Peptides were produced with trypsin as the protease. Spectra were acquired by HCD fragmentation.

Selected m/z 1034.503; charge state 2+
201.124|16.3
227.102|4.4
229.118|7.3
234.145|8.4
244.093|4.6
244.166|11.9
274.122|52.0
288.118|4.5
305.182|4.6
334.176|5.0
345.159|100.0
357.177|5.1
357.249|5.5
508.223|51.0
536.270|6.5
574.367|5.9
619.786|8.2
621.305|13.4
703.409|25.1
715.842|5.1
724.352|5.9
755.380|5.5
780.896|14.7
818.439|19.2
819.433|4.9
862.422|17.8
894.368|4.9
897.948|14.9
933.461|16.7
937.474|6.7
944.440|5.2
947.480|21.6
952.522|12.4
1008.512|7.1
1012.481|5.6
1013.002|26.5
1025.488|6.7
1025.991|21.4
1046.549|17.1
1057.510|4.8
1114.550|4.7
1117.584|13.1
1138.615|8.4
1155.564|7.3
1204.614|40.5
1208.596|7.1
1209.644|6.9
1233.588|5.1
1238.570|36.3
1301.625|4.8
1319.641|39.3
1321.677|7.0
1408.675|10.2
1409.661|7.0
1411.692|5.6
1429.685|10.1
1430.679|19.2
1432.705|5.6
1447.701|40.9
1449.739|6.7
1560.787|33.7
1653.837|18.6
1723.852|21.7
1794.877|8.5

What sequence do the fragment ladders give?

At charge 2+, a precursor m/z of 1034.503 gives a neutral mass of 2066.991 Da.

y-ion ladder, read starting at the C-terminus, from H2O plus a proton (19.018):
y2 234.145: +215.127 = a gap (could be K + S, in either order)
y3 305.182: +71.037 = A
y5 574.367: +269.185 = a gap (could be L/I + R, in either order)
y6 703.409: +129.042 = E
y7 818.439: +115.030 = D
y8 933.461: +115.022 = D
y9 1046.549: +113.088 = L/I
y10 1117.584: +71.035 = A
y11 1204.614: +87.030 = S
y12 1319.641: +115.027 = D
y13 1447.701: +128.060 = Q
y14 1560.787: +113.086 = L/I
y15 1723.852: +163.065 = Y
y16 1794.877: +71.025 = A
Last y -> MH+ (whole peptide): 273.12 = a gap (could be C(+57.02) + L/I, or S + W, in either order)

b ladder from the N-terminus, baseline proton = 1.007:
b2 274.122: +273.115 = a gap (could be C(+57.02) + L/I, or S + W, in either order)
b3 345.159: +71.037 = A
b4 508.223: +163.064 = Y
b5 621.305: +113.082 = L/I

The steps fix {273.115}AYLQDSALDDE{269.185}A{215.127}, where a mass stands for residues that they leave open. Any L could be I.

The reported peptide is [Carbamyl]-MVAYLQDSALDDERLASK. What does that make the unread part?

- [Carbamyl]-MV: calculated 273.115, observed 273.115
- RL: calculated 269.185, observed 269.185
- SK: calculated 215.127, observed 215.127
Peptide mass: 2066.994 Da (calculated).

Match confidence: 99%
Assigned peaks: int(LD-CO) at 201.124, int(LD) at 229.118, y2 at 234.145, int(QD) at 244.093, b2 at 274.122, y3 at 305.182, int(VAY) at 334.176, b3 at 345.159, int(LQD) at 357.177, b4 at 508.223, y5 at 574.367, b5 at 621.305, y6 at 703.409, y13-NH3^2+ at 715.842, y13^2+ at 724.352, y14^2+ at 780.896, y7 at 818.439, y15^2+ at 862.422, y16^2+ at 897.948, y8 at 933.461, y17^2+ at 947.480, prec-NH3^2+ at 1025.991, y9 at 1046.549, y10 at 1117.584, y11 at 1204.614, y12-H2O at 1301.625, y12 at 1319.641, y13-H2O at 1429.685, y13-NH3 at 1430.679, y13 at 1447.701, y14 at 1560.787, y15 at 1723.852, y16 at 1794.877